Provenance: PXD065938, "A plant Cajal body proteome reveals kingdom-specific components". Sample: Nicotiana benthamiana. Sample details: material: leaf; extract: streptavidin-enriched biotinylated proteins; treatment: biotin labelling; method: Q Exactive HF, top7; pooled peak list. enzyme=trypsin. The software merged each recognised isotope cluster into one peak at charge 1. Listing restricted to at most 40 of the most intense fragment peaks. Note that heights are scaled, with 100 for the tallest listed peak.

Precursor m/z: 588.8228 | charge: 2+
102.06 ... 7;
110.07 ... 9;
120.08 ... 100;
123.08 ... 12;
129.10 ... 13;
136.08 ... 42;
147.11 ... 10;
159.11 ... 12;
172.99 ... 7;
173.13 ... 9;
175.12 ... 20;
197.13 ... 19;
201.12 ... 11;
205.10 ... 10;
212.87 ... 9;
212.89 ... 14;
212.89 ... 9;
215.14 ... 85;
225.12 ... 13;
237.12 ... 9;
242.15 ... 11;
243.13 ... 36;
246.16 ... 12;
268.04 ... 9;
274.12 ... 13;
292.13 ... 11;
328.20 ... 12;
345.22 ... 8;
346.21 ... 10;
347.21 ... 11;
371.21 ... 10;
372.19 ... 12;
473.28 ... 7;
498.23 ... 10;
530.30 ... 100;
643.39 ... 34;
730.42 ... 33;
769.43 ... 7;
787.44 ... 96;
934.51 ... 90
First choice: ELFGSIGQVAR
Certainty: confident, 99%
PTMs: none
Elemental formula: C52H85N15O16
Calculated mass: 1175.6299 Da
Observed mass: 1175.631 Da
Order not shown by the fragments: E1-L2
Marked peaks: a1 at 102.06 | Imm-F at 120.08 | internal SI-CO at 173.13 | y1 at 175.12 | internal SI at 201.12 | internal FG at 205.10 | a2 at 215.14 | b2-H2O at 225.12 | b2 at 243.13 | y2 at 246.16 | internal FGS-H2O at 274.12 | internal FGS at 292.13 | y3-NH3 at 328.20 | y3 at 345.22 | b3-H2O at 372.19 | y4 at 473.28 | y5 at 530.30 | y6 at 643.39 | y7 at 730.42 | y8-H2O at 769.43 | y8 at 787.44 | y9 at 934.51